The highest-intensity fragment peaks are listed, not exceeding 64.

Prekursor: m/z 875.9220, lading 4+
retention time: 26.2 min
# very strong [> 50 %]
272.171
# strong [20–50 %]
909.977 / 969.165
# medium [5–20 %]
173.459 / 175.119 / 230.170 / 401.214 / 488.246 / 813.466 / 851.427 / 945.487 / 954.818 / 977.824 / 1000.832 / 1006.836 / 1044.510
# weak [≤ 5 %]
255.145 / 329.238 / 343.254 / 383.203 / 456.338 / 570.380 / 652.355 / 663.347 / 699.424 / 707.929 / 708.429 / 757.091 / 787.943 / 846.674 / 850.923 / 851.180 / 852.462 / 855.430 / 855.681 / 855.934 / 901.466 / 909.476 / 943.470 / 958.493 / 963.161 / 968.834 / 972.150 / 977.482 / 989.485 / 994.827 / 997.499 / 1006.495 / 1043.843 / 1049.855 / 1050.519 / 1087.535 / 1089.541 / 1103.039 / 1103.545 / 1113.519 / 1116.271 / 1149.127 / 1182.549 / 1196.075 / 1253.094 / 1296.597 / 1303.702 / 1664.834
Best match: [TMT6plex]-LLNENPFK[TMT6plex]C[Carbamidomethyl]EDPC[Carbamidomethyl]EGENK[TMT6plex]C[Trioxidation]SEPR (prob. 0.90)
Mods: a TMT 6/10/11-plex tag on the N-terminus, a TMT 6/10/11-plex tag on K8, carbamidomethylation on C9, carbamidomethylation on C13, a TMT 6/10/11-plex tag on K18 and trioxidation on C19
Calculated mass: 3499.6626 Da
Precursor error: -1.1 ppm
Taxon: Homo sapiens
Residues the ladder does not order: P6-K8, P12-E14, G15-E16
Annotation:
- y2, 272.171
- b11++, 909.977
- b18+++, 954.818
- y3, 401.214
- y4, 488.246
- y1, 175.119
- cleaved tag, 230.170
- b5, 813.466
- b8++ isotope, 708.429
- b14++ isotope, 1103.545
- b4, 699.424
- b16++, 1196.075
- b8++, 707.929
- b10++, 852.462
- b1, 343.254
- b2, 456.338
- y2-NH3, 255.145
- b3, 570.380
- b14++, 1103.039
- y3-H2O, 383.203
- b11-NH3++, 901.466
- b17++, 1253.094
- b9++, 787.943
- y9, 1296.597

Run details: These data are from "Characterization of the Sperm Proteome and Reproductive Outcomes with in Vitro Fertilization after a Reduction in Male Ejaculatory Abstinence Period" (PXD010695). Species: Homo sapiens. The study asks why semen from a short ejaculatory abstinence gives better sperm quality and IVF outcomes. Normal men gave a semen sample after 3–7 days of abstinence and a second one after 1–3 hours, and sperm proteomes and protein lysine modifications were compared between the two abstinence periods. Sample details: material: sperm from semen; clinical group: normal. Proteolytic enzyme: trypsin. Instrument used: Orbitrap Fusion. Fragmentation used: HCD.